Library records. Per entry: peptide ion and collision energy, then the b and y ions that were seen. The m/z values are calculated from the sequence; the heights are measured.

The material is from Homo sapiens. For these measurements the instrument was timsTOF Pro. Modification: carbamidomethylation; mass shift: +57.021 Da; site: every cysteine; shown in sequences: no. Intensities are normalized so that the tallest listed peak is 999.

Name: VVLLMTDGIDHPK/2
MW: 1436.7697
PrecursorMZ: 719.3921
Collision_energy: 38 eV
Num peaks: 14
199.1441 473 b2+
244.1656 579 y2+
312.2282 371 b3+
381.2245 420 y3+
425.3122 500 b4+
496.2514 504 y4+
609.3355 265 y5+
666.3569 999 y6+
781.3839 230 y7+
882.4316 676 y8+
1013.4720 521 y9+
1057.5598 164 b10+
1126.5562 530 y10+
1239.6401 239 y11+

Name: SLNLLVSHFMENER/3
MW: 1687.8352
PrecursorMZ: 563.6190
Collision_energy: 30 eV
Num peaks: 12
304.1616 714 y2+
315.1663 904 b3+
418.2045 547 y3+
481.7111 721 y7++
574.7613 999 y9++
631.3033 967 y10++
678.2875 880 y5+
744.8668 380 y12++
825.3560 801 y6+
962.4149 468 y7+
1049.4469 452 y8+
1148.5153 428 y9+

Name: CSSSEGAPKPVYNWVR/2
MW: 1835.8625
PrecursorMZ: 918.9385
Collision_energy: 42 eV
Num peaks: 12
274.1874 601 y2+
335.1020 999 b3+
608.1981 487 b6+
679.2352 837 b7+
737.3729 503 y5+
836.4413 398 y6+
904.3829 690 b9+
933.4941 690 y7+
1100.5040 869 b11+
1158.6418 187 y9+
1229.6790 390 y10+
1286.7004 520 y11+

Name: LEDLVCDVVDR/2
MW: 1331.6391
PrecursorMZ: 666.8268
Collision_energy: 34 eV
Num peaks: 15
243.1339 361 b2+
290.1459 267 y2+
358.1609 891 b3+
389.2143 357 y3+
471.2449 371 b4+
488.2827 289 y4+
570.3134 191 b5+
603.3097 822 y5+
730.3440 350 b6+
763.3403 999 y6+
845.3710 299 b7+
862.4088 574 y7+
975.4928 274 y8+
1090.5198 613 y9+
1219.5624 198 y10+

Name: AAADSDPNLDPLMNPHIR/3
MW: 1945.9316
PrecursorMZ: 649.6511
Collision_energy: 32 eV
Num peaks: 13
425.2619 787 y3+
489.2711 999 y8++
522.3147 621 y4+
531.2045 566 b6+
628.2573 448 b7+
636.3576 684 y5+
708.8745 959 y12++
742.3002 629 b8+
767.3981 913 y6+
970.4113 488 b10+
977.5349 385 y8+
1092.5619 425 y9+
1319.6888 189 y11+